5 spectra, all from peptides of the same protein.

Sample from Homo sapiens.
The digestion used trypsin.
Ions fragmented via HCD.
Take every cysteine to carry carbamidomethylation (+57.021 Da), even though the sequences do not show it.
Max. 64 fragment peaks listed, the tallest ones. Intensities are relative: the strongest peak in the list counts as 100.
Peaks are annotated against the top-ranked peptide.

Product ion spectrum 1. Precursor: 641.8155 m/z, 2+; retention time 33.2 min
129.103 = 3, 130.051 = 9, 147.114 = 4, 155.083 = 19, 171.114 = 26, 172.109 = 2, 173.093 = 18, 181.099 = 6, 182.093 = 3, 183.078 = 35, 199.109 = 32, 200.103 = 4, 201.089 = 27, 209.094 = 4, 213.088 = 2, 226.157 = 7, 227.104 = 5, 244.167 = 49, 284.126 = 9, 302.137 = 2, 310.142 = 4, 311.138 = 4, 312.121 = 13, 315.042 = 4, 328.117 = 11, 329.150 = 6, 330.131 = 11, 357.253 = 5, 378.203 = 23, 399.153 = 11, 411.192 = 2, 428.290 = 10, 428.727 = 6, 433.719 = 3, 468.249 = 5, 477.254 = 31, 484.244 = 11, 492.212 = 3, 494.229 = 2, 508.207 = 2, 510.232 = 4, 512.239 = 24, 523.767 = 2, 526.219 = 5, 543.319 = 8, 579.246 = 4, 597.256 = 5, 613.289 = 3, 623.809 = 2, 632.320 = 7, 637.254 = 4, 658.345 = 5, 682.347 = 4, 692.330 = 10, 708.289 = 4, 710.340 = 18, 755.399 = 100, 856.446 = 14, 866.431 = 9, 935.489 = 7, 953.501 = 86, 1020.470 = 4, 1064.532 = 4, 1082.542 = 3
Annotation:
147.114,y1
244.167,y2
357.253,y3
428.290,y4
543.319,y5
658.345,y6
755.399,y7
378.203,y7++
856.446,y8
428.727,y8++
953.501,y9
477.254,y9++
1082.542,y10
201.089,b2
330.131,b3
129.103,y1-H2O
226.157,y2-H2O
935.489,y9-H2O
468.249,y9-H2O++
1064.532,y10-H2O
183.078,b2-H2O
312.121,b3-H2O
173.093,a2
302.137,a3
171.114,internal PT-CO
181.099,internal PT-H2O
199.109,internal PT
209.094,internal EP-H2O
213.088,internal PD
227.104,internal EP
328.117,internal PDD
399.153,internal PDDA
411.192,internal PTPD
512.239,internal PDDAL
526.219,internal PTPDD
597.256,internal PTPDDA
Hits:
* Q[Deamidated]AEPTPDDALPK | highly likely, 95%

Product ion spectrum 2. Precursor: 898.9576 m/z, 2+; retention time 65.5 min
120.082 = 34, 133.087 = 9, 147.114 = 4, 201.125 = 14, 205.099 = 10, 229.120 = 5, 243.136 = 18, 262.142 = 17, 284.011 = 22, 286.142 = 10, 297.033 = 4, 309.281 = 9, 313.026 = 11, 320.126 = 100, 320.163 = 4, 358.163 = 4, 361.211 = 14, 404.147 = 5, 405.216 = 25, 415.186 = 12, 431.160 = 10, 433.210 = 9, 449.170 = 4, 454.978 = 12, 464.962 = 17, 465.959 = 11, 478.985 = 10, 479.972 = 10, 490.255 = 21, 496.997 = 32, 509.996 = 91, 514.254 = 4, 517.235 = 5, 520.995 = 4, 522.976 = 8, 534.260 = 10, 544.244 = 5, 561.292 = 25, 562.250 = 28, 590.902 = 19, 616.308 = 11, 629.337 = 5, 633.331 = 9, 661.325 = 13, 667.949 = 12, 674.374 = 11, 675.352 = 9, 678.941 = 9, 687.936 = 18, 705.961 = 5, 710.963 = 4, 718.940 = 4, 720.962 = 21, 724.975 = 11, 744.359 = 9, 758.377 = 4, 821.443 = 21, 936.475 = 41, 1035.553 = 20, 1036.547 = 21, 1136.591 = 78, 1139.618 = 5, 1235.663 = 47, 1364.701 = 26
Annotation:
147.114,y1
262.142,y2
361.211,y3
490.255,y4
561.292,y5
674.374,y6
821.443,y7
936.475,y8
1035.553,y9
1136.591,y10
1235.663,y11
1364.701,y12
205.099,b2
320.126,b3
433.210,b4
562.250,b5
661.325,b6
544.244,b5-H2O
744.359,b7-H2O
405.216,a4
534.260,a5
633.331,a6
201.125,internal VT
229.120,internal DL
243.136,internal LE
286.142,internal GDL
358.163,internal DLE
415.186,internal GDLE
120.082,imm(F)
Hits:
* FGDLEVTVDFLAEVDK | almost certain, 99%

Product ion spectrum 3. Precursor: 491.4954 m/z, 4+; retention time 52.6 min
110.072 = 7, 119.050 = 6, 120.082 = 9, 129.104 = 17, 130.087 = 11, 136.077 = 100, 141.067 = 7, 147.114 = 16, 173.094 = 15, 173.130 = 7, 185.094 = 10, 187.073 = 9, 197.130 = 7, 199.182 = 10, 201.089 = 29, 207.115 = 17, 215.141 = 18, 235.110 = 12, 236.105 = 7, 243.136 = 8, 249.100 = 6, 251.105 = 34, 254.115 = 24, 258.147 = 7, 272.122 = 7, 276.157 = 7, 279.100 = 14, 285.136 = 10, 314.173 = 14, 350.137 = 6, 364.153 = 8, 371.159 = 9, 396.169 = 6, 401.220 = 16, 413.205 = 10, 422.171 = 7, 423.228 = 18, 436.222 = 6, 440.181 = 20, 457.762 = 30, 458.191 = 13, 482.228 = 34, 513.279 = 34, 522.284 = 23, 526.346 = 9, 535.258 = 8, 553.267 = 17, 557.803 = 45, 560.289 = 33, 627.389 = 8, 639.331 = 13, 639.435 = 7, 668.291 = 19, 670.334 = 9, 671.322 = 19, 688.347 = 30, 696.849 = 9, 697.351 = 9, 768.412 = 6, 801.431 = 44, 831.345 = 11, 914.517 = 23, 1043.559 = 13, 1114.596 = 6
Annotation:
147.114,y1
276.157,y2
423.228,y3
560.289,y4
688.347,y5
801.431,y6
401.220,y6++
914.517,y7
457.762,y7++
1043.559,y8
522.284,y8++
1114.596,y9
557.803,y9++
639.331,y10++
696.849,y11++
187.073,b2
371.159,b4
458.191,b5
129.104,y1-H2O
130.087,y1-NH3
258.147,y2-H2O
670.334,y5-H2O
671.322,y5-NH3
513.279,y8-H2O++
440.181,b5-H2O
553.267,b6-H2O
668.291,b7-H2O
173.094,internal AE-CO
185.094,internal SP
201.089,internal AE
207.115,internal YA-CO
215.141,internal EL-CO
235.110,internal YA
243.136,internal EL
251.105,internal DY-CO
279.100,internal DY
285.136,internal HF
314.173,internal AEL
350.137,internal DYA
364.153,internal YAE
413.205,internal PSID
110.072,imm(H)
120.082,imm(F)
136.077,imm(Y)
697.351,y11++ M+1
Hits:
* ADSPSIDYAELLQHFEK | almost certain, 99%

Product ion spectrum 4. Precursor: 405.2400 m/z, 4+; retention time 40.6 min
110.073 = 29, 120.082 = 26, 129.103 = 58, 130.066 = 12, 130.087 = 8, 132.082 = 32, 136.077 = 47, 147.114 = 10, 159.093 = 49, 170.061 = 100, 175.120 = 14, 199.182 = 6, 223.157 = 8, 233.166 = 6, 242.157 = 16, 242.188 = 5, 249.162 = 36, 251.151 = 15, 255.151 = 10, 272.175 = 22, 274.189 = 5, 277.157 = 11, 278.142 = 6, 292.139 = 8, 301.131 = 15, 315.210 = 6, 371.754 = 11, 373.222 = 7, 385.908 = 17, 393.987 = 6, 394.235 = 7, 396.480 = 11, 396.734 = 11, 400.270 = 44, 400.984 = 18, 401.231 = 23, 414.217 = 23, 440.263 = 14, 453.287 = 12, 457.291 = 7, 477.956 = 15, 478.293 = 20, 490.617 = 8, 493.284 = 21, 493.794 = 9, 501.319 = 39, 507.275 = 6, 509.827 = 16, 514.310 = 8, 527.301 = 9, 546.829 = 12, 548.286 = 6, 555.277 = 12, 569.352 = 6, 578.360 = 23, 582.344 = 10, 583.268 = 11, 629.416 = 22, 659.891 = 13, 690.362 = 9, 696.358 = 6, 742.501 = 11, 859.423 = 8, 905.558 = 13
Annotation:
147.114,y1
400.270,y3
501.319,y4
629.416,y5
315.210,y5++
742.501,y6
371.754,y6++
905.558,y7
453.287,y7++
509.827,y8++
578.360,y9++
385.908,y9+++
659.891,y10++
440.263,y10+++
477.956,y11+++
129.103,y1-H2O
130.087,y1-NH3
242.157,y4-H2O++
569.352,y9-H2O++
272.175,a2
400.984,precursor-NH3++++
223.157,internal HL-CO
242.188,internal IK
249.162,internal LY-CO
251.151,internal HL
277.157,internal LY
301.131,internal YH
414.217,internal LYH
527.301,internal LYHL
110.073,imm(H)
136.077,imm(Y)
159.093,imm(W)
401.231,precursor-NH3++++ M+1
478.293,y11+++ M+1
Hits:
* WLYHLYIKTPRK | almost certain, 99%

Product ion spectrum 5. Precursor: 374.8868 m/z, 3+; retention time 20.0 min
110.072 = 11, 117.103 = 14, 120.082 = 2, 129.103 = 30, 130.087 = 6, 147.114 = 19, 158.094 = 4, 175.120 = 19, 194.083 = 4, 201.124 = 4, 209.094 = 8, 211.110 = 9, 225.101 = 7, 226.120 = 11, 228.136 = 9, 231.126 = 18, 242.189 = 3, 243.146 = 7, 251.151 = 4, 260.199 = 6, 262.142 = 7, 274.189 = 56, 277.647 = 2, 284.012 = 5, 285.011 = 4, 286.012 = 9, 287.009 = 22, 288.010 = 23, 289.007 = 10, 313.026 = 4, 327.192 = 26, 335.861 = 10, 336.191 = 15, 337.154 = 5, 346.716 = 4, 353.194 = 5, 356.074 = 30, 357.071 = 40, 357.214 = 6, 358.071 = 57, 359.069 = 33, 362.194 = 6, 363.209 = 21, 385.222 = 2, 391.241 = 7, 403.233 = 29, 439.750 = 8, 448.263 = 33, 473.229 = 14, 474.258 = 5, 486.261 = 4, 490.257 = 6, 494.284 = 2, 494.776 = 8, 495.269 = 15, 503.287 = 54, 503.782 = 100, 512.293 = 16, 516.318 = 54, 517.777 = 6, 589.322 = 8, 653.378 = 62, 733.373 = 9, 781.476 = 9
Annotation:
175.120,y1
274.189,y2
403.233,y3
516.318,y4
653.378,y5
327.192,y5++
781.476,y6
391.241,y6++
448.263,y7++
512.293,y8++
228.136,b2
158.094,y1-NH3
385.222,y3-H2O
439.750,y7-NH3++
503.287,y8-H2O++
503.782,y8-NH3++
211.110,b2-NH3
589.322,b5-H2O
243.146,internal NK
251.151,internal HL
110.072,imm(H)
Hits:
* VQNKHLEVR | almost certain, 99%

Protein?
Protein VAC14 homolog (VAC14, Q08AM6).

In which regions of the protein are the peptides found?
QAEPTPDDALPK (348-359), WLYHLYIKTPRK (424-435), FGDLEVTVDFLAEVDK (652-667), ADSPSIDYAELLQHFEK (741-757), VQNKHLEVR (758-766).

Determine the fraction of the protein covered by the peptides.
8% (66 of 782 residues).